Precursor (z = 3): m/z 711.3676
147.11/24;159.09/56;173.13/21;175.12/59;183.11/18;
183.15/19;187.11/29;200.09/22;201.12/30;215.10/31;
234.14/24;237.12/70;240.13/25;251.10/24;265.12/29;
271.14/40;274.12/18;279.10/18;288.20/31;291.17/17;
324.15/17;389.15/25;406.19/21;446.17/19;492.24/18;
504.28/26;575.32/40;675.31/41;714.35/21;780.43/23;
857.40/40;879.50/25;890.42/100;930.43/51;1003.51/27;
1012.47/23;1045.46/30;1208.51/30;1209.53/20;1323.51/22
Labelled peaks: 175.12 y1 +R, 288.20 y2 +L, 504.28 y4 +SE, 575.32 y5 +A, 890.42 y8 +GEE, 1003.51 y9 +I, 271.14 b3 +VGN
Shortlist:
  VGNIEIKDLM(+15.99)IGEEASELR, probability 0.90
Formula: C90H154N24O33S | Precursor mass error: -1.0 ppm | Share of listed intensity explained: 26% | Backbone bonds with an ion: 7 of 18 | Precursor neutral mass: 2131.081 Da | Stretches of unproven order: V1-N3, I4-M10, G12-E14, S16-E17

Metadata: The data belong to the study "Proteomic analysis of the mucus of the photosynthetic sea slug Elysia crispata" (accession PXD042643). Sample: Elysia crispata. Sample details: material: mucus; time: adult. Proteins were cut into peptides with trypsin. Tandem mass spectra were obtained on Q Exactive by means of HCD fragmentation.